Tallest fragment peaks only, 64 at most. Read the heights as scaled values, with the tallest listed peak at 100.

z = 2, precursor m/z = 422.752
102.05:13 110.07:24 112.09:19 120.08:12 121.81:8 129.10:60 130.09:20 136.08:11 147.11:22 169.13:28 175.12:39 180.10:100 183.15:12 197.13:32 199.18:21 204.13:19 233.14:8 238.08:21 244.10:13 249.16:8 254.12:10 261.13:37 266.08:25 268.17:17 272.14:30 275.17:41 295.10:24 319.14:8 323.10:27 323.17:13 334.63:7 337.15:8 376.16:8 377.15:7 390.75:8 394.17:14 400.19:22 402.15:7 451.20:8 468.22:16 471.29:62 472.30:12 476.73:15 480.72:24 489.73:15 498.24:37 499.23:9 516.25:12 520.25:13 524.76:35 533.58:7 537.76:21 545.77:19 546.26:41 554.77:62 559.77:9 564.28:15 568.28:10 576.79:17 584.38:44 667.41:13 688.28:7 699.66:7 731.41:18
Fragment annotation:
147.11: y(1) +K
204.13: y(2) +G
275.17: y(3) +A
471.29: y(5) +PV
584.38: y(6) +L
731.41: y(7) +M[Oxidation]
261.13: b(2) +IM[Oxidation]
129.10: y(1)-H2O
130.09: y(1)-NH3
667.41: y(7)-CH4SO
197.13: b(2)-CH4SO
390.75: precursor-CH4SO^2
268.17: int(PVA)
Suggested sequence: IM[Oxidation]LPVAGK (99%)
Molecular formula: C38H69N9O10S
Matched intensity: 29%
Bonds covered: 6 of 7
Neutral mass: 843.489 Da

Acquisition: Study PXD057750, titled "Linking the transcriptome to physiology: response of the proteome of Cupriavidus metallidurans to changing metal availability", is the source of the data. Organism(s): Cupriavidus metallidurans CH34. Sample conditions: medium: Tris-buffered mineral salt medium with sodium gluconate. The digesting enzyme was trypsin. How were the spectra acquired? On Orbitrap Exploris 480, using HCD.